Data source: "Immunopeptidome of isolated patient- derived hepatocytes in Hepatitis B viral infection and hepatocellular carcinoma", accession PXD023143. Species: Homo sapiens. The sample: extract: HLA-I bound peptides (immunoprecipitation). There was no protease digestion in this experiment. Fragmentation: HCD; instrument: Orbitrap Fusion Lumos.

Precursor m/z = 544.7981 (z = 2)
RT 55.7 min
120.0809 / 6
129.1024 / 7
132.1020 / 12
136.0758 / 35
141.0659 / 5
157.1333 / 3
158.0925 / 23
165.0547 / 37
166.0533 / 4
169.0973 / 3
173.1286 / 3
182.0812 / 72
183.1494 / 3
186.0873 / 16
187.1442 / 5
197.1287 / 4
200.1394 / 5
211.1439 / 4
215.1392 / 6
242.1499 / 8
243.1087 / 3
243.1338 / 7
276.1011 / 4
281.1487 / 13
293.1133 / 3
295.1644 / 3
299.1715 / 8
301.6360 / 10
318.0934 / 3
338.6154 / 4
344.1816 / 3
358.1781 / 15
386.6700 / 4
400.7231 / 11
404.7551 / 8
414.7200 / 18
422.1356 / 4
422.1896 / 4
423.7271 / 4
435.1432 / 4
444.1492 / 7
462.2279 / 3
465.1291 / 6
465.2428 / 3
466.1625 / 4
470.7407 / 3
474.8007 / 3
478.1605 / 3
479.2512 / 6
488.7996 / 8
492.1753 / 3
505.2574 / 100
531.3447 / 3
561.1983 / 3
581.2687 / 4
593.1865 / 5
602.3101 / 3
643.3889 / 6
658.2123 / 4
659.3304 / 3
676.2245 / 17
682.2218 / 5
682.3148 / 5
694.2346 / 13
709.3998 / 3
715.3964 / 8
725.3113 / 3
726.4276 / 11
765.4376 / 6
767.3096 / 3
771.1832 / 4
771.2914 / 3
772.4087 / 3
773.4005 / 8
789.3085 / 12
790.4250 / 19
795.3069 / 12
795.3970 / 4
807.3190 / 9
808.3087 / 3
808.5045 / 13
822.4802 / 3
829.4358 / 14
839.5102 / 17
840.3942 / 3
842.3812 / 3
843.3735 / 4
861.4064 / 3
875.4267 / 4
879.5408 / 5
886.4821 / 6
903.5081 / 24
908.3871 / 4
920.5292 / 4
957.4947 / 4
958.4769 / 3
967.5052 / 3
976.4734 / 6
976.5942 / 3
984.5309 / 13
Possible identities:
- NALM(ox)RLNQL	60%
- NALM(ox)RLNQI	35%
These differ only by I and L, which have the same mass.
Observed mass: 1087.582 Da
Ions assigned for the leading candidate: 903.5081 is y7, 158.0925 is a2, 790.4250 is y6, 839.5102 is y7-CH4SO, 186.0873 is b2, 829.4358 is b7, 132.1020 is y1, 726.4276 is y6-CH4SO, 242.1499 is y2-H2O, 299.1715 is b3, 715.3964 is b6, 773.4005 is y6-NH3, 243.1338 is y2-NH3, 643.3889 is y5, 765.4376 is b7-CH4SO, 479.2512 is b8++, 886.4821 is y7-NH3, 957.4947 is b8, 470.7407 is b8-NH3++, 602.3101 is b5
Likely co-fragmented peptide: DSDM(ox)QTLVY (2+), giving 182.0812 is y1, 281.1487 is y2, 318.0934 is b3, 465.1291 is b4, 593.1865 is b5, 694.2346 is b6, 807.3190 is b7